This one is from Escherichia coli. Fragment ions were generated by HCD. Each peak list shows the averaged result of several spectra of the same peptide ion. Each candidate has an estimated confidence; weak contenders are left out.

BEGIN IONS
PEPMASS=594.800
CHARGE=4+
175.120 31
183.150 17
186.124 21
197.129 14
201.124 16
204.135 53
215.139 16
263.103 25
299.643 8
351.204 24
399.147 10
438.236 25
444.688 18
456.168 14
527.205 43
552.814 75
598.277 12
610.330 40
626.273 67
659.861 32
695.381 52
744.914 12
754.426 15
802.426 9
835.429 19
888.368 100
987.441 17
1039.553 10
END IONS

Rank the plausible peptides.
1. C[Carbamidomethyl]THGAVFDVAVDIRPNSVSFGK - 0.99

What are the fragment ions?
- b8, 888.368
- y10++, 552.814
- b6, 626.273
- y2, 204.135
- y13++, 695.381
- b5, 527.205
- y11++, 610.330
- y12++, 659.861
- y4, 438.236
- int. FD, 263.103
- y3, 351.204
- y2-H2O, 186.124
- y8, 835.429
- b8++, 444.688
- b9, 987.441
- b4, 456.168
- y14++, 744.914
- a6, 598.277
- b3, 399.147
- y15++, 802.426

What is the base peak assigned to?
Peak m/z 888.368 -> b8: the first 8 residues (CTHGAVFD), charge 1+.

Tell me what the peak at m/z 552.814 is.
The ion observed at m/z 552.814 is y10++. It represents the last 10 residues (IRPNSVSFGK), charge 2+.

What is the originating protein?
dTDP-4-dehydrorhamnose 3,5-epimerase (rfbC, P37745), residues 76 to 97.